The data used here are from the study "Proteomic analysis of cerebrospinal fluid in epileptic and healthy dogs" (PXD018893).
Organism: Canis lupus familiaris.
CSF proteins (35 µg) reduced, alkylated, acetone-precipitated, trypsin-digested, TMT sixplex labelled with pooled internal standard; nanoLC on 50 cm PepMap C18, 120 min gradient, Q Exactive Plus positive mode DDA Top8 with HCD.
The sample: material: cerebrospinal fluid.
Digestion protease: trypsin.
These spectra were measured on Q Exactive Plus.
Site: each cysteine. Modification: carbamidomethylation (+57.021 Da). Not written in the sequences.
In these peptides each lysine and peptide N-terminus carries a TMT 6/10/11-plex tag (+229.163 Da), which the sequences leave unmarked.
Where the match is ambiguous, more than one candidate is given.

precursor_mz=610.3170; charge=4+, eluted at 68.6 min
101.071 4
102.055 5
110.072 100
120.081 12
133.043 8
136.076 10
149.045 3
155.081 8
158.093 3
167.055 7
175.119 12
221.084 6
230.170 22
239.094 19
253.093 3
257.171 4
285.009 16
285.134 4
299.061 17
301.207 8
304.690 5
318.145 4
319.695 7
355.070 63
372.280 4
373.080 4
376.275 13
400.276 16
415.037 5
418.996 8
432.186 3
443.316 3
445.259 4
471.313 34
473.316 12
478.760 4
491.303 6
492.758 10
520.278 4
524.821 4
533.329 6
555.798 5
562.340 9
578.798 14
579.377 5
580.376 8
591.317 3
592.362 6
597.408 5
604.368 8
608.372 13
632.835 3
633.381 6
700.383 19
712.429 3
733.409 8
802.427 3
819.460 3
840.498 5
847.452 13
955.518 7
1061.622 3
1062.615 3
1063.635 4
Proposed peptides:
#1 AVAHPGYNAATHDQDIM[Oxidation]LLR (fairly high)
PTMs: oxidation on M17
Elemental formula: C103[13C]4H169N30[15N]O32S
Monoisotopic mass: 2437.2375 Da
Cleavages seen: 9 of 19
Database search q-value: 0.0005
Measured neutral mass: 2437.239 Da
Order not shown by the fragments: P5-N8, H12-L19
What each peak is:
101.071: imm. Q
110.072: imm. H
136.076: imm. Y
158.093: y1-NH3
175.119: y1
230.170: intact tag
301.207: b1
304.690: b4 2+
318.145: int(PGY)
372.280: a2
400.276: b2
432.186: int(PGYN)
443.316: a3
471.313: b3
520.278: b8 2+
555.798: b9 2+
578.798: y9 2+
580.376: a4
591.317: b10 2+
597.408: y5-CH4SO
608.372: b4
632.835: b11-H2O 2+
840.498: y7-CH4SO
955.518: y8-CH4SO